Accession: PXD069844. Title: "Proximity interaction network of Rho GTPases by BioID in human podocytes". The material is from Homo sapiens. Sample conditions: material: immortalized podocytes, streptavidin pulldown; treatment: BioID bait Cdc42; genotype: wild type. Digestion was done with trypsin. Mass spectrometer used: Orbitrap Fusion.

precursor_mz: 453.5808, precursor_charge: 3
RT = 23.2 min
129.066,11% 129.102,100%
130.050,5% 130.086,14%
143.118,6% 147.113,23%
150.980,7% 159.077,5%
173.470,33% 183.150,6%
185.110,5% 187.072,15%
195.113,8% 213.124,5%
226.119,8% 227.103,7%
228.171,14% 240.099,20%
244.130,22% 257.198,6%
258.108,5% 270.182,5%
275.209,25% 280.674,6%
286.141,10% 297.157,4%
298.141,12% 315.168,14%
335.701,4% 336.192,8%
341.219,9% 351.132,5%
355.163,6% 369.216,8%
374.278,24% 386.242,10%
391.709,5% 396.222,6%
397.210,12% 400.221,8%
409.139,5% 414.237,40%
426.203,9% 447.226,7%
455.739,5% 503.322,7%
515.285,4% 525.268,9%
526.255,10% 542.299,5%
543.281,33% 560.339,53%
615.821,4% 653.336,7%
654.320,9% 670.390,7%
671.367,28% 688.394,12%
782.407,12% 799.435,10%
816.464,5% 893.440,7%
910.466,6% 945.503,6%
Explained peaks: y1 +K 147.113; b1 +[Acetyl]-S 130.050; b3 +KG 315.168; b5 +QV 542.299; b6 +K 670.390; b6²⁺ 335.701; b7 +E 799.435; b7²⁺ 400.221; y1-H2O 129.102; y1-NH3 130.086; y2-NH3 244.130; y4-NH3 414.237; y5-NH3 543.281; b3-H2O 297.157; b3-NH3 298.141; b4-NH3 426.203; b5-NH3 525.268; b7-NH3 782.407; b7-NH3²⁺ 391.709; b8-H2O 910.466; b8-H2O²⁺ 455.739
Peptide: [Acetyl]-SKGQVKEEGINK
Estimated confidence: 75%
Competing matches: [Acetyl]-SKGVQKEEGINK - 10%
The order of two neighbouring residues is in doubt.
Observed mass: 1357.721 Da